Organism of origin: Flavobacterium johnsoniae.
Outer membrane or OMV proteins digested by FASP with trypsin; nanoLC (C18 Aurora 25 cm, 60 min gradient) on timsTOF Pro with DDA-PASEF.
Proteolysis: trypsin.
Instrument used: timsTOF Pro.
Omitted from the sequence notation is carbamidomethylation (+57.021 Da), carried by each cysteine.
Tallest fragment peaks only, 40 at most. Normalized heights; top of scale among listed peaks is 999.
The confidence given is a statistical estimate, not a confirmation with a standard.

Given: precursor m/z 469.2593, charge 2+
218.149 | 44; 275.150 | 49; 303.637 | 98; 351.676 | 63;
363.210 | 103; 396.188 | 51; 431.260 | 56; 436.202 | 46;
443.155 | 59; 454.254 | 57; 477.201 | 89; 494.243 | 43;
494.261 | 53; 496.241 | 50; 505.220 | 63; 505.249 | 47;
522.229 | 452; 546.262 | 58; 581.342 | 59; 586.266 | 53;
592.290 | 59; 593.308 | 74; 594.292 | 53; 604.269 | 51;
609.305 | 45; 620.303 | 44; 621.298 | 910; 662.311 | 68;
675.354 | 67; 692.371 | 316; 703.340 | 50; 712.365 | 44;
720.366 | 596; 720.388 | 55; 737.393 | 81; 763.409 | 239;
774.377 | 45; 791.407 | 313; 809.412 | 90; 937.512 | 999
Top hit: RYDSVVAK (90%)
Backbone bonds with an ion: 4 of 7
Peak labels:
218.149	y2
522.229	b4
604.269	b5-NH3
621.298	b5
692.371	a6
703.340	b6-NH3
720.366	b6
763.409	a7
774.377	b7-NH3
791.407	b7
937.512	precursor